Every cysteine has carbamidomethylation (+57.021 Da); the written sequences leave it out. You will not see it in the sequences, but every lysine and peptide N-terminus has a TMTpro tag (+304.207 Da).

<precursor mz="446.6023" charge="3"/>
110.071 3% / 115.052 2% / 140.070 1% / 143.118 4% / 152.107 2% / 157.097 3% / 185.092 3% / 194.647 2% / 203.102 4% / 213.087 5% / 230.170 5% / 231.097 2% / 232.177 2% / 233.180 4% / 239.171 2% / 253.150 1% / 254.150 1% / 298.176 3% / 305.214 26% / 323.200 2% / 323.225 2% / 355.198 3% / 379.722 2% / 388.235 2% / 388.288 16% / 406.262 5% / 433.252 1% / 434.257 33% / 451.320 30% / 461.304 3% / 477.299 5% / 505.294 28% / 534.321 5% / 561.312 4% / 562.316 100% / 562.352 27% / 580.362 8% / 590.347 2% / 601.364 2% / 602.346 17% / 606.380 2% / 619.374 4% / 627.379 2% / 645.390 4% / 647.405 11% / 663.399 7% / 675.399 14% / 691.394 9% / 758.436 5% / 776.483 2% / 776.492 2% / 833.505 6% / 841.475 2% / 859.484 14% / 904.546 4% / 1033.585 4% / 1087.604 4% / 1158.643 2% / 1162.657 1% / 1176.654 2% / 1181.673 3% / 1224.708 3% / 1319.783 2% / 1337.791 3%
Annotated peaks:
  305.214 tag ion
  451.320 y1
  534.321 a3
  562.316 b3
  562.352 y2-H2O
  580.362 y2
  758.436 b5
  776.483 y4
  1337.791 precursor
Ranking:
#1 DAAPVEK, probability 70%
#2 anything else, probability 30%
Precursor neutral mass: 1336.785 Da

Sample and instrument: Species sampled: Rattus norvegicus. Sample details: material: hippocampus; time: aged (70 weeks old at start); tmt mix: ethanol gavage and water gavage rats; fraction: 19. Cleavage enzyme: trypsin. MS used: Q Exactive HF.